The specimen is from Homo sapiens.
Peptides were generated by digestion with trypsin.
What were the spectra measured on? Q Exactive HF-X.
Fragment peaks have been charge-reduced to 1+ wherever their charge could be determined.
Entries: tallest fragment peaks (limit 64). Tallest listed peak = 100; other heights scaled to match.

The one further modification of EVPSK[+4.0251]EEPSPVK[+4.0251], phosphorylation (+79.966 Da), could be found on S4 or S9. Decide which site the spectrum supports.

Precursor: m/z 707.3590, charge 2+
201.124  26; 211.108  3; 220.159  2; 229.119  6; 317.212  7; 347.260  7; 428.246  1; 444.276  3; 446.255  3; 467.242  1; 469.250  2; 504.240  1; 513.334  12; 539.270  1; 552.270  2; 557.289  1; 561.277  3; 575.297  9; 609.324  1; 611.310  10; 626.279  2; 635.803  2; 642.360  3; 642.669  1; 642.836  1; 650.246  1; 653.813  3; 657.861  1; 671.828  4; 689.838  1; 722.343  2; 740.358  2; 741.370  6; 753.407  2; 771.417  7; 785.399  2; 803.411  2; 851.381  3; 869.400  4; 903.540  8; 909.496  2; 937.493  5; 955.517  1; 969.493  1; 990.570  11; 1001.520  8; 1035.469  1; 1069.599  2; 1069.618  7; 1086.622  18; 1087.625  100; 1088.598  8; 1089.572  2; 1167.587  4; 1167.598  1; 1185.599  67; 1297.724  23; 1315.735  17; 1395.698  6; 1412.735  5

The evidence from y5 at 611.310, y7 at 869.400 and y8 at 1001.520 fits S9 and not S4. Site: S9. Peptide: EVPSK[+4.0251]EEPS[+79.9663]PVK[+4.0251].

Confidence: very strong
Fragment annotation:
* 1087.625 = y10-98
* 1185.599 = y10
* 201.124 = a2
* 513.334 = y5-98
* 990.570 = y9-98
* 611.310 = y5
* 575.297 = internal PSK[+4.0251]EE
* 1001.520 = y8
* 903.540 = y8-98
* 317.212 = internal PSK[+4.0251]
* 347.260 = y3
* 771.417 = y7-98
* 229.119 = b2
* 869.400 = y7
* 1167.587 = y10-18
* 446.255 = internal PSK[+4.0251]E
* 851.381 = y7-18
* 211.108 = b2-18
* 803.411 = b7
* 220.159 = internal SK[+4.0251]
* 722.343 = y6-18
* 740.358 = y6
* 785.399 = b7-18
* 642.836 = y11^2+
* 969.493 = b9-98